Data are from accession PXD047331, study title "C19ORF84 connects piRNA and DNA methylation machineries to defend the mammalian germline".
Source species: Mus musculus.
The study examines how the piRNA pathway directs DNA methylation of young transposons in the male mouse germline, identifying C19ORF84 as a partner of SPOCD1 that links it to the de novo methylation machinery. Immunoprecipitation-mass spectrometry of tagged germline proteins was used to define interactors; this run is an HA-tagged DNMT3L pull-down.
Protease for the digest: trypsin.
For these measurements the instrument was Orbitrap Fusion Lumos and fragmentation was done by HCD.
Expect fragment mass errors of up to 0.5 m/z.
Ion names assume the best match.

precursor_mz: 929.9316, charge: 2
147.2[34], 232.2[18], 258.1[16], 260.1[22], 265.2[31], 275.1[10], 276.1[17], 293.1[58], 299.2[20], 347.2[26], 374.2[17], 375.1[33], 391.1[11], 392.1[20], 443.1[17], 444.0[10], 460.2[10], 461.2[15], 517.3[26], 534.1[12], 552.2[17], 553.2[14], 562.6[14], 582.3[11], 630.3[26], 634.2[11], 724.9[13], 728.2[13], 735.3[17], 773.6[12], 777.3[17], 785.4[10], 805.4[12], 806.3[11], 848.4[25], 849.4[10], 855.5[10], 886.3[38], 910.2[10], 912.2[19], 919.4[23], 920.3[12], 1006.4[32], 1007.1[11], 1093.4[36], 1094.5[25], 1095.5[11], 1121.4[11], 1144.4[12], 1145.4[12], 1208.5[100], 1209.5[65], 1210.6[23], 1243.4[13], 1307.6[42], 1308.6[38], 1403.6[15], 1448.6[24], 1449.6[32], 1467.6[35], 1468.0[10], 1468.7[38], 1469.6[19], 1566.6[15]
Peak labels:
147.2: y1 +K
276.1: y2 +E
347.2: y3 +A
460.2: y4 +L
517.3: y5 +G
630.3: y6 +L
777.3: y7 +M[Oxidation]
848.4: y8 +A
919.4: y9 +A
1006.4: y10 +S
1093.4: y11 +S
1208.5: y12 +D
1307.6: y13 +V
1467.6: y14 +C[Carbamidomethyl]
1566.6: y15 +V
293.1: b2 +EY
392.1: b3 +V
552.2: b4 +C[Carbamidomethyl]
258.1: y2-H2O
443.1: y4-NH3
275.1: b2-H2O
374.2: b3-H2O
534.1: b4-H2O
634.2: b5-NH3
265.2: a2
849.4: y8 isotope
920.3: y9 isotope
1094.5: y11 isotope
1209.5: y12 isotope
1308.6: y13 isotope
Assignment: EYVC[Carbamidomethyl]VDSSAAM[Oxidation]LGLAEK
Estimated confidence: high
Modifications: carbamidomethylation on C4 and oxidation on M11
Formula: C78H127N19O29S2
Calculated monoisotopic mass: 1857.8489 Da
Matched intensity: 59%
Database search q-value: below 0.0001
Precursor neutral mass: 1857.849 Da
Residues whose order the peaks leave open: E1-Y2